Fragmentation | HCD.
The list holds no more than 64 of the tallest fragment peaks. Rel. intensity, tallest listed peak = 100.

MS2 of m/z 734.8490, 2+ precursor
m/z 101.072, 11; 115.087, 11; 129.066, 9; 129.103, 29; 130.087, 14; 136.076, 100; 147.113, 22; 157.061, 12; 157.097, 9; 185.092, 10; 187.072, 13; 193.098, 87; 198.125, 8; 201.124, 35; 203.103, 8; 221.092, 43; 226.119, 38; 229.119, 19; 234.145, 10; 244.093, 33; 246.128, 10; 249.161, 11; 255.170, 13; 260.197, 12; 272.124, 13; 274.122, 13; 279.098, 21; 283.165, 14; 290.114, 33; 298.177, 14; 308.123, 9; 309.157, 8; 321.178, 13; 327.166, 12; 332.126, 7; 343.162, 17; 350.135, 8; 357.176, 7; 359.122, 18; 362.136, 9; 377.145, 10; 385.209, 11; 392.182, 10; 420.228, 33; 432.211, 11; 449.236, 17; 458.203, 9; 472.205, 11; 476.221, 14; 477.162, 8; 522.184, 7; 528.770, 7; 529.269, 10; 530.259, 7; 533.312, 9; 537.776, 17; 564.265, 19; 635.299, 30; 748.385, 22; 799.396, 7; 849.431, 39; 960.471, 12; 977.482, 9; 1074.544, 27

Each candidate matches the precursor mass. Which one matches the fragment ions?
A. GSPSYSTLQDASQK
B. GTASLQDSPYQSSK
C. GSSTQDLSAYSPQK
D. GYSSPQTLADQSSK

Selected: D, GYSSPQTLADQSSK. Matched b and y ion counts: 2 for A, 4 for B, 1 for C and 13 for D.

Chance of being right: 0.99
Annotation: y1 (147.113); y2 (234.145); y3 (321.178); y4 (449.236); y5 (564.265); y6 (635.299); y7 (748.385); y8 (849.431); y9 (977.482); y10 (1074.544); y10++ (537.776); b2 (221.092); b3 (308.123); y1-H2O (129.103); y1-NH3 (130.087); y4-NH3 (432.211); y9-NH3 (960.471); y10-H2O++ (528.770); b3-H2O (290.114); b4-H2O (377.145); a2 (193.098); int SP-CO (157.097); int SP (185.092); int AD (187.072); int PQ-CO (198.125); int PQ (226.119); int DQ (244.093); int SSP (272.124); int PQT-H2O (309.157); int PQT (327.166); imm. Q (101.072); imm. Y (136.076)